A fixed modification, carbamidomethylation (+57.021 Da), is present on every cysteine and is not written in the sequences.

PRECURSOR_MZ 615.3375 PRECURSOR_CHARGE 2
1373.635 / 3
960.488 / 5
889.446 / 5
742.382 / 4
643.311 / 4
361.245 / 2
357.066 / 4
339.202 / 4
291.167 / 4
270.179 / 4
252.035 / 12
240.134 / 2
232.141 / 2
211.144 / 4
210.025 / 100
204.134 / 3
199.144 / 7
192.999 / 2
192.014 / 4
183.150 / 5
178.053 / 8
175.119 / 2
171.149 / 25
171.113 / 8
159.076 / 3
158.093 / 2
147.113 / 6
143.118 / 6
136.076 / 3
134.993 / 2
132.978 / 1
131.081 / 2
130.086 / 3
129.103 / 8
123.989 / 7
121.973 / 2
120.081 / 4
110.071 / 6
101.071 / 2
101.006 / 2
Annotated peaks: y1 +R at 175.12; y5 at 643.31; y6 +V at 742.38; y7 +F at 889.45; y8 +A at 960.49; b2 +AV at 171.11; b3 +V at 270.18; y1-NH3 at 158.09; a2 at 143.12; Q immonium at 101.07; F immonium at 120.08
Assignment: AVVAFVEQNPR
Reliability: 99%
PTMs: none; Formula: C55H88N16O16; Calculated mass: 1228.6564 Da; Precursor error: +3.3 ppm; Explained intensity: 16%; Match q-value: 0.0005; Precursor neutral mass: 1228.660 Da; Order not fixed by the main ion series: A1-V2, E7-P10

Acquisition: Digestion of the proteins employed trypsin. Note that the instrument was Orbitrap Fusion. Processing: isotope clusters collapsed and converted to charge 1; other peaks left as measured.